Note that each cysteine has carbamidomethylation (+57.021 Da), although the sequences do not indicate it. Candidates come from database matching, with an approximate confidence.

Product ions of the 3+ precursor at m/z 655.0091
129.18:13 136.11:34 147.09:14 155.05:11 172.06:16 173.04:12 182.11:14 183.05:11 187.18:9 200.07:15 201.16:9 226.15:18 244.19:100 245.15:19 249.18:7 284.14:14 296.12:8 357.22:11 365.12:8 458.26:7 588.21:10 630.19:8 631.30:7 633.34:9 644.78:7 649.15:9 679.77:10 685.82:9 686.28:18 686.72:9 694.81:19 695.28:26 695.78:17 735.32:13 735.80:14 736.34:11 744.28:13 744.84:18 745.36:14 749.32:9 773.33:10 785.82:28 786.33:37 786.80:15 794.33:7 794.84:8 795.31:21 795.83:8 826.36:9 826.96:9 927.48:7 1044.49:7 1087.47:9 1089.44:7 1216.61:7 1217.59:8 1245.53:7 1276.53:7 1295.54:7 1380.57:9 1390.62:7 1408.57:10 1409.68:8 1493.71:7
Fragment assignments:
147.09: y1+
244.19: y2+
357.22: y3+
679.77: y12++
826.36: y14++
200.07: b2+
129.18: y1-H2O+
226.15: y2-H2O+
735.32: y13-H2O++
182.11: b2-H2O+
296.12: b3-NH3+
1087.47: b9-H2O+
694.81: b12-H2O++
794.84: b14-H2O++
172.06: a2+
744.28: y13++ or b13-H2O++
649.15: p-H2O+++
136.11: immonium Y
Hits:
  QALYENDRDSITVTIPK (0.98)
PTMs: none; Molecular formula: C85H139N23O30; Monoisotopic mass: 1962.0058 Da; Intensity explained: 39%; Bonds covered: 6 of 16; Neutral mass: 1962.005 Da

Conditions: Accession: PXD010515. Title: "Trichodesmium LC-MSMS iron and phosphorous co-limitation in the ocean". Biological source: Trichodesmium erythraeum IMS101. Sample conditions: strain: IMS101. Enzymatic digestion was performed using trypsin. Instrument = Orbitrap Fusion. Expect fragment mass errors of up to 0.5 m/z.